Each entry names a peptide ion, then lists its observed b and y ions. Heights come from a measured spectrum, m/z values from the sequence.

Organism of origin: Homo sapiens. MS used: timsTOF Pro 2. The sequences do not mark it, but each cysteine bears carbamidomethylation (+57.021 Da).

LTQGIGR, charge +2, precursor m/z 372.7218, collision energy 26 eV
215.139; 19 = b2 | 343.198; 13 = b3 | 400.219; 7 = b4 | 530.305; 100 = y5 | 631.352; 65 = y6

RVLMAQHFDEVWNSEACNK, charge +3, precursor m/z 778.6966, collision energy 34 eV
369.261; 20 = b3 | 418.732; 57 = b7²⁺ | 421.186; 40 = y3 | 492.223; 35 = y4 | 492.266; 75 = b8²⁺ |
500.301; 42 = b4 | 549.779; 79 = b9²⁺ | 571.338; 28 = b5 | 614.301; 100 = b10²⁺ | 621.266; 10 = y5 |
663.835; 48 = b11²⁺ | 699.397; 11 = b6 | 708.298; 8 = y6 | 756.874; 11 = b12²⁺ | 813.896; 59 = b13²⁺ |
822.341; 34 = y7 | 836.456; 70 = b7 | 857.412; 8 = b14²⁺ | 917.894; 57 = y15²⁺ | 921.933; 21 = b15²⁺ |
983.524; 24 = b8 | 1008.420; 43 = y8 | 1037.467; 10 = b17²⁺ | 1039.957; 24 = y17²⁺ | 1098.551; 21 = b9 |
1107.489; 24 = y9 | 1236.531; 52 = y10 | 1326.662; 30 = b11 | 1351.558; 47 = y11 | 1498.627; 20 = y12

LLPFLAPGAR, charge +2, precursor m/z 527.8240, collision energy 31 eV
303.178; 52 = y3 | 400.230; 63 = y4 | 471.267; 29 = y5 | 584.352; 100 = y6 | 731.420; 50 = y7 |
828.473; 80 = y8 | 941.557; 12 = y9

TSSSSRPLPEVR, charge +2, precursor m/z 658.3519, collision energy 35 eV
274.187; 60 = y2 | 500.283; 55 = y4 | 606.284; 100 = b6 | 613.367; 15 = y5 | 710.420; 48 = y6 |
816.421; 24 = b8 | 1042.516; 26 = b10 | 1141.585; 42 = b11